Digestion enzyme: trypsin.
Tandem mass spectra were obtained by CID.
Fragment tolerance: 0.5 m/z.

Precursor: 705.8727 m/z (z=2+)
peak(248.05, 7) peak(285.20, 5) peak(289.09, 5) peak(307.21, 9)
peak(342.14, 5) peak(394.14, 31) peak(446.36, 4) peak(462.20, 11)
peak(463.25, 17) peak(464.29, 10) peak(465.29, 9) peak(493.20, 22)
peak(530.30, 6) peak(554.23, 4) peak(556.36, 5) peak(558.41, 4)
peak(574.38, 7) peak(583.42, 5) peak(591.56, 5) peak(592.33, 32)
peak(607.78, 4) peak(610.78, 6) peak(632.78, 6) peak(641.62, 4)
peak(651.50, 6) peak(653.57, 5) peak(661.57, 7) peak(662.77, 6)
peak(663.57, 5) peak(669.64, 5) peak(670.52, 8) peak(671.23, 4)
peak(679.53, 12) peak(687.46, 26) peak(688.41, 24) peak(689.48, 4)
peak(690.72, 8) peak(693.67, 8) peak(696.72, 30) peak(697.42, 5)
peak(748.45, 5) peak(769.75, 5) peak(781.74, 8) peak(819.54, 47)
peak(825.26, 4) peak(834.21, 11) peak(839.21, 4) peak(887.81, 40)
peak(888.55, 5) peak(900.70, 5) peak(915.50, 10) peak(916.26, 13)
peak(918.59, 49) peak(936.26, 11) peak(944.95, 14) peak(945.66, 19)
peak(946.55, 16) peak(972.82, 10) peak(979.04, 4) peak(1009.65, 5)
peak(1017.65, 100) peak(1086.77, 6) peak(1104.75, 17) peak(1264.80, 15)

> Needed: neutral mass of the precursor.
The calculation (m/z − 1.00728) × 2 returns 1409.731 Da.

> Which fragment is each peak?
y2 (307.21), y3 (394.14), y4 (493.20), y5 (592.33), y7 (748.45), y9 (946.55), b8 (819.54), b9 (918.59), b10 (1017.65), b11 (1104.75), b12 (1264.80), y2-H2O (289.09), y5-H2O (574.38), b9-H2O (900.70), b11-H2O (1086.77), precursor-H2O^2 (696.72)

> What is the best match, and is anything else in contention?
LTHLPTGVVVSC[+57.0215]Q (confidence 0.99)

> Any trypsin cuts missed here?
None.

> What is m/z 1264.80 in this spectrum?
The ion b12 accounts for m/z 1264.80: the first 12 residues (LTHLPTGVVVSC), charge 1+.

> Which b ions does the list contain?
b8, b9, b10, b11 and b12.